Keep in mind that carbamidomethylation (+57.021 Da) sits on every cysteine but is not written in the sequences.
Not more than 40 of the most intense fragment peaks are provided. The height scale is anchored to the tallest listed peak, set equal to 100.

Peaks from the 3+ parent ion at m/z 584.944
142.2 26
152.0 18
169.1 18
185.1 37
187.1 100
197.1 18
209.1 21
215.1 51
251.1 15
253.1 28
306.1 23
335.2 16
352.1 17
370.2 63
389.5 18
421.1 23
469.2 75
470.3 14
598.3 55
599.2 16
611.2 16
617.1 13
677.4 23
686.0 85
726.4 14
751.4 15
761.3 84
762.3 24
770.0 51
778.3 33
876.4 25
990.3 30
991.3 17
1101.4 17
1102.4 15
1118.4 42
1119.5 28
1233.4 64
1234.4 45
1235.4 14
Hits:
1. ITPAHDQNDYEVGQR[Label:13C(6)15N(4)] (secure, 99%)
Modified residues: a heavy SILAC label on R15; Formula: C67[13C]6H111N19[15N]4O27; Cleavages seen: 11 of 14; Species: Homo sapiens; Neutral mass: 1751.810 Da; Residues the ladder does not order: I1-T2, P3-A4, G13-Q14
Fragment matches: 187.1 -> a2 | 686.0 -> y11++ | 761.3 -> y6 | 469.2 -> y4 | 1233.4 -> y10 | 370.2 -> y3 | 598.3 -> y5 | 215.1 -> b2 | 770.0 -> y13++ | 1234.4 -> y10 M+1 | 1118.4 -> y9 | 185.1 -> y1 | 990.3 -> y8 | 1119.5 -> y9 M+1 | 876.4 -> y7 | 762.3 -> y6 M+1 | 197.1 -> b2-H2O | 991.3 -> y8 M+1 | 352.1 -> y3-H2O | 1101.4 -> y9-NH3 | 599.2 -> y5 M+1 | 470.3 -> y4 M+1 | 617.1 -> y10++

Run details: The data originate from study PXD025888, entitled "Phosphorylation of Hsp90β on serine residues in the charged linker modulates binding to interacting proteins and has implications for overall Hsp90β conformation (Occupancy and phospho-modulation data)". Sampled organism(s): Homo sapiens. Run on Orbitrap Fusion. MS2 resolution: low (0.5 m/z tolerance).